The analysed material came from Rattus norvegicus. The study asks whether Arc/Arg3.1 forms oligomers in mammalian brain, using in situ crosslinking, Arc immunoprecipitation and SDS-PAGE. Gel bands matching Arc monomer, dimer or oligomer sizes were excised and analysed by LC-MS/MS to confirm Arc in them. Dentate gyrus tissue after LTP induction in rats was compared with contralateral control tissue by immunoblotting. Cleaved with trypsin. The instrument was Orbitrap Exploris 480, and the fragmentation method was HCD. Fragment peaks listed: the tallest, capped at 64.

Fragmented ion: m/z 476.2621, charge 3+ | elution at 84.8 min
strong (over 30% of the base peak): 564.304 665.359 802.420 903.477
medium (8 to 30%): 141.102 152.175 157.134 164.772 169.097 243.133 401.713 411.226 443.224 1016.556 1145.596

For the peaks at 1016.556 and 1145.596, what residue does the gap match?
For a gap of 129.040, the match is glutamate (E), with residue mass 129.043.

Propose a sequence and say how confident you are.
PAIEITHTFLER 99%

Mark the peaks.
141.102 (a2), 169.097 (b2), 243.133 (internal IE), 401.713 (y6 2+), 411.226 (b4), 443.224 (y7-H2O 2+), 564.304 (y4), 665.359 (y5), 802.420 (y6), 903.477 (y7), 1016.556 (y8), 1145.596 (y9)

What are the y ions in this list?
y4, y5, y6, y7, y8 and y9.

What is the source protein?
Amine oxidase [flavin-containing] A (Maoa, P21396), residues 482 to 493.

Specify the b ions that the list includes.
b2 and b4.

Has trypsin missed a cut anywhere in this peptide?
No site was missed.